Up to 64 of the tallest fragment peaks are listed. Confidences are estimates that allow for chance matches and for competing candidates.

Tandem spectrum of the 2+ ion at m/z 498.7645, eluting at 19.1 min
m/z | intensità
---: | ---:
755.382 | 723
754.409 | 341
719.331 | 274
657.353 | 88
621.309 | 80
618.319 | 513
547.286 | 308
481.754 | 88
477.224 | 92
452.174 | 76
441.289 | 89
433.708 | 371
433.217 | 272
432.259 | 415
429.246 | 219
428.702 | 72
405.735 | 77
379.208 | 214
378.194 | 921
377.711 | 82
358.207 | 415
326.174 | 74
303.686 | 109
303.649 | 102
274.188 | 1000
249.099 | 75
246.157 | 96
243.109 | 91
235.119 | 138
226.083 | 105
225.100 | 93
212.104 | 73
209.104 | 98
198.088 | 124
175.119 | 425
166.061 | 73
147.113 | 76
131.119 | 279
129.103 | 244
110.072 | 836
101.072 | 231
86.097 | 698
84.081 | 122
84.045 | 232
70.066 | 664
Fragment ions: {"175.119": "y1 +R", "432.259": "y4 +GSI", "547.286": "y5 +D", "618.319": "y6 +A", "755.382": "y7 +H", "378.194": "y7²⁺", "379.208": "b3 +LQH", "358.207": "y3-NH3", "433.708": "y8-NH3²⁺", "433.217": "b4-NH3", "209.104": "internal-HA", "84.045": "imm. Q-NH3", "86.097": "imm. L/I", "101.072": "imm. Q", "110.072": "imm. H"}
First choice: LQHADGSIR (98%)
PTMs: none
Molecular formula: C41H69N15O14
Calculated monoisotopic mass: 995.5148 Da
Intensity explained: 57%
Bonds covered: 5 of 8
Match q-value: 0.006

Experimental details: Species of origin: Burkholderia sp. H5.7(2011). Sample details: strain: SRS-46; genome: SAMN08567954; material: cells; treatment: uranyl nitrate; dose: 1000 µM uranium; time: 1 day; medium: 4 M medium with 0.04% yeast extract. The protease here was trypsin. Acquisition instrument: Q Exactive.